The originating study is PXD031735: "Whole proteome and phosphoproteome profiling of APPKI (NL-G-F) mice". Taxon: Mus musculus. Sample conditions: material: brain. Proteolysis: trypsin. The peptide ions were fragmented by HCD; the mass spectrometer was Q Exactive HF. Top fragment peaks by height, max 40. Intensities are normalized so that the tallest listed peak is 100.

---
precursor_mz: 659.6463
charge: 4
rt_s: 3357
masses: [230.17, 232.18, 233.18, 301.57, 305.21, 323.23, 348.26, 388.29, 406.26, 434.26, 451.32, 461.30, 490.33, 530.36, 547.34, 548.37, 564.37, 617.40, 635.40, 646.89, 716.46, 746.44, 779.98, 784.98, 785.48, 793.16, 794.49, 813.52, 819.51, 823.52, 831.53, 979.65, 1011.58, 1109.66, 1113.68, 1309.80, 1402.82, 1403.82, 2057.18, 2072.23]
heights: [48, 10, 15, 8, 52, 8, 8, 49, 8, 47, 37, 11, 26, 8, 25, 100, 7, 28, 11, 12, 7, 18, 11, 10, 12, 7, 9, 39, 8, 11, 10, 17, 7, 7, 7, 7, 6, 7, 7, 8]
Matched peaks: 451.32: y1+; 548.37: y2+; 434.26: b1+; 547.34: b2+; 979.65: b3+; 490.33: b3++; 646.89: b6++; 530.36: y2-H2O+; 617.40: y3-H3PO4+; 716.46: y4-H3PO4+; 813.52: y5-H3PO4+; 779.98: y9-H3PO4++; 406.26: a1+; 746.44: internal K[TMTpro]PSE; 305.21: cleaved tag
Top candidate: [TMTpro]-EIK[TMTpro]PSEK[TMTpro]PVS[Phospho]PK[TMTpro]
Conf.: 95%
PTMs: a TMTpro tag on the N-terminus, a TMTpro tag on K3, a TMTpro tag on K7, phosphorylation on S10 and a TMTpro tag on K12; Calculated mass: 2634.5504 Da; Precursor mass error: +2.2 ppm; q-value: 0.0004; Residues whose order the peaks leave open: P4-E6, K7-S10